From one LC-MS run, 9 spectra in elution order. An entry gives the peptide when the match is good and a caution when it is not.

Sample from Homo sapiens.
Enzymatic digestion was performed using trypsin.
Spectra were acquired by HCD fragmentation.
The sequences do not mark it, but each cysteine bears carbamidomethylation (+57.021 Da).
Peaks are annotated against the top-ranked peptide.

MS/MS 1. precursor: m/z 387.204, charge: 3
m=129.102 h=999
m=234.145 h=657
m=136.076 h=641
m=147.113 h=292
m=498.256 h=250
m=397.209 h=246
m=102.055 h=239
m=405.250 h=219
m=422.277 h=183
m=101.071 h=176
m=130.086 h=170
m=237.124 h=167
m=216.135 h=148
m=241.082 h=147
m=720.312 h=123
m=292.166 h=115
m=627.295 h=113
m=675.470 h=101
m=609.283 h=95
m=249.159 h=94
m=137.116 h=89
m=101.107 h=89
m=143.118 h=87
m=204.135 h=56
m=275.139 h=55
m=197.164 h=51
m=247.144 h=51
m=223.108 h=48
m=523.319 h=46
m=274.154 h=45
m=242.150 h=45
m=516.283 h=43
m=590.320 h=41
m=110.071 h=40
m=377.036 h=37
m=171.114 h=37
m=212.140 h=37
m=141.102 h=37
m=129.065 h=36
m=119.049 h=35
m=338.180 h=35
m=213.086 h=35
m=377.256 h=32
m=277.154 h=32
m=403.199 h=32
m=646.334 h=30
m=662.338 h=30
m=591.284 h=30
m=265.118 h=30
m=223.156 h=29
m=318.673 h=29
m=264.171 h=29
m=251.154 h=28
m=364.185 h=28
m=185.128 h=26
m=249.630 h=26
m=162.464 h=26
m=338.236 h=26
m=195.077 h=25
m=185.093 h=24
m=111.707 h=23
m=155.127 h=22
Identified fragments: 147.113 y(1); 234.145 y(2); 397.209 y(3); 498.256 y(4); 249.630 y(4)++; 627.295 y(5); 292.166 b(2); 405.250 b(3); 129.102 y(1)-H2O; 130.086 y(1)-NH3; 216.135 y(2)-H2O; 609.283 y(5)-H2O; 274.154 b(2)-H2O; 275.139 b(2)-NH3; 516.283 b(4)-NH3; 101.107 a(1); 264.171 a(2); 377.256 a(3); 237.124 internal TY-CO; 242.150 internal LQ; 249.159 internal YL-CO; 265.118 internal TY; 277.154 internal YL; 101.071 Imm-Q; 102.055 Imm-E; 136.076 Imm-Y
Proposed sequence: KYLQETYSK (confidence 99%)
Formula: C53H82N12O17
Share of listed intensity explained: 74%
Order not fixed by the main ion series: K1-Y2

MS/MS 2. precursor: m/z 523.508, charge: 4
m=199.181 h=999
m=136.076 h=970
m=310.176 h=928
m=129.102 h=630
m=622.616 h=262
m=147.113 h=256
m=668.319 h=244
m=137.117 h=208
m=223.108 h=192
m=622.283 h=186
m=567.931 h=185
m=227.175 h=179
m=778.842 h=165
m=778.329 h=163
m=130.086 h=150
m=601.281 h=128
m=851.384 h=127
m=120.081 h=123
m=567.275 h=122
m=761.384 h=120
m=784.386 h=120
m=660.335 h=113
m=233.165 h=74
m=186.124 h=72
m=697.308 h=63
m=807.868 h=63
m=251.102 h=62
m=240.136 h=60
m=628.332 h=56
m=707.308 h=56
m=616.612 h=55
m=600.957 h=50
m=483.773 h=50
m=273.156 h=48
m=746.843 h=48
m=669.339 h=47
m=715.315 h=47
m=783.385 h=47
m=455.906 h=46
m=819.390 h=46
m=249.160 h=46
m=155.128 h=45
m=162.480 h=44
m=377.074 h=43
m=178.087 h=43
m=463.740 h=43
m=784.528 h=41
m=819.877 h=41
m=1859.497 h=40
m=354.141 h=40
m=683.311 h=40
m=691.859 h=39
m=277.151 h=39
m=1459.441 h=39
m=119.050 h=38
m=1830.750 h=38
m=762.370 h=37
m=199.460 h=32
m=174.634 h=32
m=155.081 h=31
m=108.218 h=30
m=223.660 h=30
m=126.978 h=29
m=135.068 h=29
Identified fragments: 147.113 y(1); 310.176 y(2); 567.275 y(5); 668.319 y(6); 715.315 y(12)++; 807.868 y(14)++; 851.384 y(15)++; 567.931 y(15)+++; 622.283 y(16)+++; 227.175 b(2); 129.102 y(1)-H2O; 130.086 y(1)-NH3; 683.311 y(12)-CH4SO++; 819.390 y(15)-CH4SO++; 199.181 a(2); 186.124 internal GK; 223.108 internal YS-CO; 251.102 internal YS; 273.156 internal SGK; 136.076 Imm-Y; 622.616 y(16)+++ iso1
Proposed sequence: LIYSGKQM(+15.99)NDEKTAADYK (confidence 90%)
Formula: C90H143N23O32S
Share of listed intensity explained: 69%
Order not fixed by the main ion series: G5-K6, Q7-K12, A14-D16

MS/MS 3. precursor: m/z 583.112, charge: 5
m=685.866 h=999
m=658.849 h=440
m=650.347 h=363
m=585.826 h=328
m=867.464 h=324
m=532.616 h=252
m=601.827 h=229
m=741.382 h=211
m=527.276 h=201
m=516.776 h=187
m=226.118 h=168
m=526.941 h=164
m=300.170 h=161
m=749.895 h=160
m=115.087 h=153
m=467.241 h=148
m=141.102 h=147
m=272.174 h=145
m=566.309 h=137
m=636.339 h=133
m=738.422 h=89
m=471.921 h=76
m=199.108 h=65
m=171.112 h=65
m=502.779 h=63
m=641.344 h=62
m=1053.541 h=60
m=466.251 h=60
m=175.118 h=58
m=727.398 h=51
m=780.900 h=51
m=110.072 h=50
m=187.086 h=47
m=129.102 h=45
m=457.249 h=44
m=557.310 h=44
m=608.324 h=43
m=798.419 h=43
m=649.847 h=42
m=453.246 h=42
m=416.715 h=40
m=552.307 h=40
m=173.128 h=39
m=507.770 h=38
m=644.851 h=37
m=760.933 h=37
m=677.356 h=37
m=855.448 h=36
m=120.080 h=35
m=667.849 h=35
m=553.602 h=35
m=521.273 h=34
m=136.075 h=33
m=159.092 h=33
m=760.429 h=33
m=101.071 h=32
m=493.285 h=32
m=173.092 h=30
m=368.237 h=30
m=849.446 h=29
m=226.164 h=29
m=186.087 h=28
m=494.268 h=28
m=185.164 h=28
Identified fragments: 175.118 y(1); 493.285 y(7)++; 557.310 y(8)++; 585.826 y(9)++; 650.347 y(10)++; 685.866 y(11)++; 749.895 y(12)++; 798.419 y(13)++; 532.616 y(13)+++; 855.448 y(14)++; 199.108 b(2); 467.241 b(9)++; 516.776 b(10)++; 566.309 b(11)++; 601.827 b(12)++; 658.849 b(13)++; 471.921 b(14)+++; 727.398 y(5)-NH3; 641.344 y(10)-H2O++; 677.356 y(11)-NH3++; 741.382 y(12)-NH3++; 507.770 b(10)-H2O++; 649.847 b(13)-H2O++; 171.112 a(2); 186.087 internal AN; 226.118 internal PQ; 272.174 internal WL-CO; 300.170 internal WL; 101.071 Imm-Q; 110.072 Imm-H; 159.092 Imm-W
Proposed sequence: TPSDKPVAHVVANPQAEGQLQWLNRR (confidence 99%)
Formula: C127H203N41O38
Share of listed intensity explained: 68%
Order not fixed by the main ion series: T1-P2, S3-H9, L20-R25

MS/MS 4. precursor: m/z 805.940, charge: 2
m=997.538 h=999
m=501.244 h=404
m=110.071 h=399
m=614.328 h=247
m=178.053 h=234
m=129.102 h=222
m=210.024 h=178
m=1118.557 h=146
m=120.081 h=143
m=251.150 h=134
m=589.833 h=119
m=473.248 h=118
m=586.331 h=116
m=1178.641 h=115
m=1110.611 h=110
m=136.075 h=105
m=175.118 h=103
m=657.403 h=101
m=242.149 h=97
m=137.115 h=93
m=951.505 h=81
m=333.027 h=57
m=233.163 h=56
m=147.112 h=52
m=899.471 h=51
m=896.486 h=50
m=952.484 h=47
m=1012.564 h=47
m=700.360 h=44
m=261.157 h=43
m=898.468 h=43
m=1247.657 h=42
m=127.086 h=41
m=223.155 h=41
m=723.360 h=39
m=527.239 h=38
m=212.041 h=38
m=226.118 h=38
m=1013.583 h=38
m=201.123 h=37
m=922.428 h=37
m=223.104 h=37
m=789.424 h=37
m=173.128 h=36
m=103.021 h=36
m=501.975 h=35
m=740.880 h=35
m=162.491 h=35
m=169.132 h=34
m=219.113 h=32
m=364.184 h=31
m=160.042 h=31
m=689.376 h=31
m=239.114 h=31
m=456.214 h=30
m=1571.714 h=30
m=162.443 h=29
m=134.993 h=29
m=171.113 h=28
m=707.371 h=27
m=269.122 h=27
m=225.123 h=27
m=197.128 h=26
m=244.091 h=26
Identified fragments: 147.112 y(1); 261.157 y(2); 129.102 y(1)-H2O; 456.214 y(4)-NH3; 225.123 b(2)-H2O
Proposed sequence: (+42.01)-SIEEIVRRLDPNK (confidence 50%)

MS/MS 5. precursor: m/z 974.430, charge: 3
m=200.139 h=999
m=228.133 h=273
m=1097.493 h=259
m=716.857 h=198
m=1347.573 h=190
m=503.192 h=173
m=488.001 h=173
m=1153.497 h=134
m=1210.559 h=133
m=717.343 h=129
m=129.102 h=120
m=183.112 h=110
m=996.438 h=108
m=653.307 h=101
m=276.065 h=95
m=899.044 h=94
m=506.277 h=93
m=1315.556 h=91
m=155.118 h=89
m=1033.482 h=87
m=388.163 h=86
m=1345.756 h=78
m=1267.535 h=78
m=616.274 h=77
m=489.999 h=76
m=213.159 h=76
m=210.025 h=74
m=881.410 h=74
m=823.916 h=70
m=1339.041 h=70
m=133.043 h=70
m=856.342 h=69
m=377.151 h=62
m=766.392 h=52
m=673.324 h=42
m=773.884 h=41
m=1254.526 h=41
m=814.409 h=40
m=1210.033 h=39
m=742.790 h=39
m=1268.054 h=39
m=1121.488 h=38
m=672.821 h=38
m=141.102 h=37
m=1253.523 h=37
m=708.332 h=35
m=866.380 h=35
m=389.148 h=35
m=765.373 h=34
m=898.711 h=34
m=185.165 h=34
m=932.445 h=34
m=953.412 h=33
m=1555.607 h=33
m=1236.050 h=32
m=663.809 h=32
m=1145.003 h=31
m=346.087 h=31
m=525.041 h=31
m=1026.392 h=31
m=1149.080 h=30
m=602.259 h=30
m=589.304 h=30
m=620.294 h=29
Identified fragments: 506.277 y(4); 653.307 y(5); 766.392 y(6); 881.410 y(7); 996.438 y(8); 1097.493 y(9); 1210.559 y(10); 1153.497 y(19)++; 1210.033 y(20)++; 1267.535 y(21)++; 1347.573 y(22)++; 898.711 y(22)+++; 228.133 b(2); 388.163 b(3); 503.192 b(4); 616.274 b(5); 1253.523 b(10); 856.342 b(14)++; 129.102 y(1)-H2O; 932.445 y(8)-CH4SO; 1145.003 y(19)-NH3++; 1339.041 y(22)-NH3++; 200.139 a(2); 276.065 internal CD; 346.087 internal DDD; 389.148 internal ICD; 133.043 Imm-C(cam); 899.044 y(22)+++ iso1; 1254.526 b(10) iso1
Proposed sequence: NICDISCDKFLDDDITDDIM(+15.99)CAKK (confidence 99%)
Formula: C119H193N31O46S4
Share of listed intensity explained: 64%
Order not fixed by the main ion series: N1-I2, S6-F10, L11-D14, C21-K24

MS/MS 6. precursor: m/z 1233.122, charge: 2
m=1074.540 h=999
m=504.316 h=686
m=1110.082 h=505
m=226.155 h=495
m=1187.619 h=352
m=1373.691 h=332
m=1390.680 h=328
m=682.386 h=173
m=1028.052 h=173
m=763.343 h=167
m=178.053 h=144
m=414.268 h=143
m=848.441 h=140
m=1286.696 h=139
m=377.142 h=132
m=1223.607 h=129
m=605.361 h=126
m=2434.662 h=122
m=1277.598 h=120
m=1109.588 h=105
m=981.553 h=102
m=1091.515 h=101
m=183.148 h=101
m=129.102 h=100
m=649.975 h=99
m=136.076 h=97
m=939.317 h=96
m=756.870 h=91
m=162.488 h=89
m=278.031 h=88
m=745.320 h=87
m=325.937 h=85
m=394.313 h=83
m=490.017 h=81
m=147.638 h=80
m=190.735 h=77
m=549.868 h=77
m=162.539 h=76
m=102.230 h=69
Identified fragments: 504.316 y(4); 605.361 y(5); 848.441 y(8); 1074.540 y(10); 1187.619 y(11); 1286.696 y(12); 1028.052 y(19)++; 1109.588 y(20)++; 763.343 b(6); 1091.515 b(9); 1277.598 b(11); 1390.680 b(12); 129.102 y(1)-H2O; 745.320 b(6)-H2O; 1373.691 b(12)-NH3; 1223.607 prec-H2O++; 226.155 internal PK; 682.386 internal PKQTQV; 136.076 Imm-Y; 1110.082 y(20)++ iso1
Proposed sequence: MDYPKQTQVSVLPEGGETPLFK as its M+1 isotope (confidence 90%)
Formula: C111H174N26O35S
Share of listed intensity explained: 74%
Order not fixed by the main ion series: M1-D2, P4-Q6, T7-V9, P13-E14, G15-E17, P19-K22

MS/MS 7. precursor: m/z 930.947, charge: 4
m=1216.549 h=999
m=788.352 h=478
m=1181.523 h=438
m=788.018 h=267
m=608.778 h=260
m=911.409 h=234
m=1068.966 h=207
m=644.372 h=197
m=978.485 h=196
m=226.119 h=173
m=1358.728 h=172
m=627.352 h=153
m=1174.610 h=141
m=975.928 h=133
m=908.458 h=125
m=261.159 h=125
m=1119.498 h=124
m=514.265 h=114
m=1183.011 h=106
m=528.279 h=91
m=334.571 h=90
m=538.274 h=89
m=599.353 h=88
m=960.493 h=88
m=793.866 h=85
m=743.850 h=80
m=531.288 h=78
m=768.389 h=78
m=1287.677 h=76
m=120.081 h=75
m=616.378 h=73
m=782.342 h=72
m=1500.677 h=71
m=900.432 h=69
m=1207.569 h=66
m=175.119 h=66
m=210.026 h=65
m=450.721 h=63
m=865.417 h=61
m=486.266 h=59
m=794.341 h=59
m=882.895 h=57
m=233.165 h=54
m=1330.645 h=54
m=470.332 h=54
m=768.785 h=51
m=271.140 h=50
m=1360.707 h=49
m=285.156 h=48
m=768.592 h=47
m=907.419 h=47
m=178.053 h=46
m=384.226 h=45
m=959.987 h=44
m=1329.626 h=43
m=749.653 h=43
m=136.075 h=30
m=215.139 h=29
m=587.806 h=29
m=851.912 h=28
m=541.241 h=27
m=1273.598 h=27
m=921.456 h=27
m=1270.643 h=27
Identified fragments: 175.119 y(1); 900.432 y(8); 450.721 y(8)++; 743.850 y(13)++; 882.895 y(15)++; 911.409 y(16)++; 975.928 y(17)++; 1068.966 y(18)++; 1181.523 y(20)++; 788.018 y(20)+++; 1273.598 y(22)++; 865.417 b(8); 978.485 b(9); 538.274 b(10)++; 1174.610 b(11); 587.806 b(11)++; 1287.677 b(12); 1358.728 b(13); 215.139 a(2); 541.241 internal PQWE; 136.075 Imm-Y; 788.352 y(20)+++ iso1
Proposed sequence: ELDALGHELPVLAPQWEGYDELQTDGNRSSHSR as its M+1 isotope (confidence 90%)
Formula: C160H243N47O56
Share of listed intensity explained: 41%
Order not fixed by the main ion series: E1-E8, P14-Q15, Y19-D20, E21-D25, G26-S32

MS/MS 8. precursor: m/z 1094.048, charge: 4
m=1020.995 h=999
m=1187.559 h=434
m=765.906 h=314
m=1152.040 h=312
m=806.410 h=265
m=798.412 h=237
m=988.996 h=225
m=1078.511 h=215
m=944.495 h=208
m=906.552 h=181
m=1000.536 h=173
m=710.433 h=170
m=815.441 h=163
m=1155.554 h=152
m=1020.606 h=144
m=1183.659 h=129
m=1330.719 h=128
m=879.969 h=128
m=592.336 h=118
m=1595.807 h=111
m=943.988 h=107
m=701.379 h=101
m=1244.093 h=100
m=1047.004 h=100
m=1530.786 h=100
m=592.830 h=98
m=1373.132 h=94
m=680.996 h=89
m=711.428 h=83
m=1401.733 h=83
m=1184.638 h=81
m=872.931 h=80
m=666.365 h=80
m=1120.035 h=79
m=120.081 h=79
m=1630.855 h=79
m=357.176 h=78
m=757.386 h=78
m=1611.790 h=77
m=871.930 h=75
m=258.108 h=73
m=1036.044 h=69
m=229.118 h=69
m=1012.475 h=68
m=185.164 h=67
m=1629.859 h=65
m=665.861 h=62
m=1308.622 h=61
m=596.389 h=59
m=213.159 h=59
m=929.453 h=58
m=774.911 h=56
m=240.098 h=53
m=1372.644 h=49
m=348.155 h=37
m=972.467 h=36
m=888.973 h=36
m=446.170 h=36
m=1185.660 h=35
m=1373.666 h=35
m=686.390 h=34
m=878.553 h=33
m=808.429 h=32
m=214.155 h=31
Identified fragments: 944.495 y(8); 1401.733 y(13); 1595.807 y(15); 798.412 y(15)++; 871.930 y(16)++; 972.467 y(18)++; 1020.995 y(19)++; 680.996 y(19)+++; 1078.511 y(20)++; 1152.040 y(21)++; 1187.559 y(22)++; 1244.093 y(23)++; 1372.644 y(25)++; 213.159 b(2); 596.389 b(5); 710.433 b(6); 906.552 b(8); 1020.606 b(9); 1183.659 b(10); 592.336 b(10)++; 1330.719 b(11); 665.861 b(11)++; 701.379 b(12)++; 1530.786 b(13); 765.906 b(13)++; 1629.859 b(14); 815.441 b(14)++; 879.969 b(15)++; 943.988 b(16)++; 1000.536 b(17)++; 1036.044 b(18)++; 988.996 y(19)-CH4SO++; 1012.475 y(19)-NH3++; 1120.035 y(21)-CH4SO++; 1155.554 y(22)-CH4SO++; 757.386 b(13)-NH3++; 185.164 a(2); 878.553 a(8); 229.118 internal EV; 240.098 internal EQ-H2O; 258.108 internal EQ; 348.155 internal FAE; 357.176 internal VEQ; 446.170 internal PSNM(+15.99); 120.081 Imm-F; 666.365 b(11)++ iso1; 1630.855 b(14) iso1
Proposed sequence: LVLNRNPVNYFAEVEQIAFDPSNM(+15.99)PPGIEASPDKMLQGR (confidence 98%)
Formula: C193H302N52O60S2
Share of listed intensity explained: 84%
Order not fixed by the main ion series: L1-V2, L3-R5, P7-V8, S22-N23, G27-S31, P32-R39

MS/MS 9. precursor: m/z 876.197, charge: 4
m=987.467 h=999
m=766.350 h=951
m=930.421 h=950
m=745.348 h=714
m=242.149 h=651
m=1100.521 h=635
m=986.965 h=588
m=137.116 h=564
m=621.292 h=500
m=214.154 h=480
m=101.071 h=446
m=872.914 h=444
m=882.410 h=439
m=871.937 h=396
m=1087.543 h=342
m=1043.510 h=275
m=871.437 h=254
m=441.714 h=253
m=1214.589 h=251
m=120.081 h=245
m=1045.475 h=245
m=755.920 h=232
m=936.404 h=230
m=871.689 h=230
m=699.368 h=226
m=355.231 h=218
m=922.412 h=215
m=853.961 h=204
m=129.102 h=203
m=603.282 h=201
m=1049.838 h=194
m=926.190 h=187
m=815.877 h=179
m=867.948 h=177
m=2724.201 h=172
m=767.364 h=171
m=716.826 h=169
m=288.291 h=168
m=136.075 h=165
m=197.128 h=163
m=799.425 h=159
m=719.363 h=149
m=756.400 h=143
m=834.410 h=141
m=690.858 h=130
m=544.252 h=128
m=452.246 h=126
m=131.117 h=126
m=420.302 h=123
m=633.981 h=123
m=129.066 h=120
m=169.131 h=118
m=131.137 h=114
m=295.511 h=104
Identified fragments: 745.348 y(7); 882.410 y(8); 441.714 y(8)++; 1045.475 y(9); 716.826 y(12)++; 766.350 y(13)++; 815.877 y(14)++; 544.252 y(14)+++; 872.914 y(15)++; 930.421 y(16)++; 986.965 y(17)++; 1043.510 y(18)++; 1100.521 y(19)++; 1214.589 y(21)++; 242.149 b(2); 355.231 b(3); 452.246 b(4)-H2O; 699.368 b(12)-H2O++; 755.920 b(13)-H2O++; 756.400 b(13)-NH3++; 101.071 a(1); 214.154 a(2); 871.437 prec-H2O++++; 871.689 prec-NH3++++; 129.066 internal GA; 120.081 Imm-F; 136.075 Imm-Y; 871.937 prec-NH3++++ iso1; 987.467 y(17)++ iso1
Proposed sequence: QLLDFSQKLDINLLDNVVNCLYHGEGAQQR as its M+1 isotope (confidence 90%)
Formula: C152H242N44O49S
Share of listed intensity explained: 69%
Order not fixed by the main ion series: Q1-L2, D4-L9, D10-I11, N19-L21, G24-R30